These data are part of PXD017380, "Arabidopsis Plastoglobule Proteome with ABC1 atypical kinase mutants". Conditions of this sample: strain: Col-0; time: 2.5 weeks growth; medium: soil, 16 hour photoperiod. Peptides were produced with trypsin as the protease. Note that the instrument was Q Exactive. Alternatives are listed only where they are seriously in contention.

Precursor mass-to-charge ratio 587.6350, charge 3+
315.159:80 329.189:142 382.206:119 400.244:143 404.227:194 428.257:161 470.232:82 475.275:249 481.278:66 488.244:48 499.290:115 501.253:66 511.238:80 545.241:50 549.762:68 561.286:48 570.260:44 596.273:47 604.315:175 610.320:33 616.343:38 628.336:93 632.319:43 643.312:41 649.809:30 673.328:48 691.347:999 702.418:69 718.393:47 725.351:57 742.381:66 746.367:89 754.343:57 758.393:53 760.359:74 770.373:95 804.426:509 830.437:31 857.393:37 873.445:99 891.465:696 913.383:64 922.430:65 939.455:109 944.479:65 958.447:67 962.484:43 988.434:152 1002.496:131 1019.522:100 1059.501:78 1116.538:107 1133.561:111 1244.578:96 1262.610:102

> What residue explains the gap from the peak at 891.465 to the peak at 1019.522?
A difference of 128.057 is observed; it matches glutamine (Q), residue mass 128.059.

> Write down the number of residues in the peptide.
17 amino acid residues.

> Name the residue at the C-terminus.
K = lysine.

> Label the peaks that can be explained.
- y3 +WAK, 404.227
- y4 +A, 475.275
- y5 +E, 604.315
- y6 +S, 691.347
- y7 +L, 804.426
- y8 +S, 891.465
- y9 +Q, 1019.522
- y10 +N, 1133.561
- y11 +E, 1262.610
- b5, 428.257
- b6 +A, 499.290
- b7 +E, 628.336
- b8 +N, 742.381
- y6-H2O, 673.328
- y8-H2O, 873.445
- y9-NH3, 1002.496
- y9-H2O^2+, 501.253
- y10-NH3, 1116.538
- b6-H2O, 481.278
- b7-H2O, 610.320
- b8-NH3, 725.351
- b10-H2O, 939.455

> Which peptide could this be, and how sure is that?
VSAGLAENQSLSEAWAK
Match confidence: 0.99

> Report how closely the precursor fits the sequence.
The m/z calculates to 587.6320, so the error is +5.2 ppm.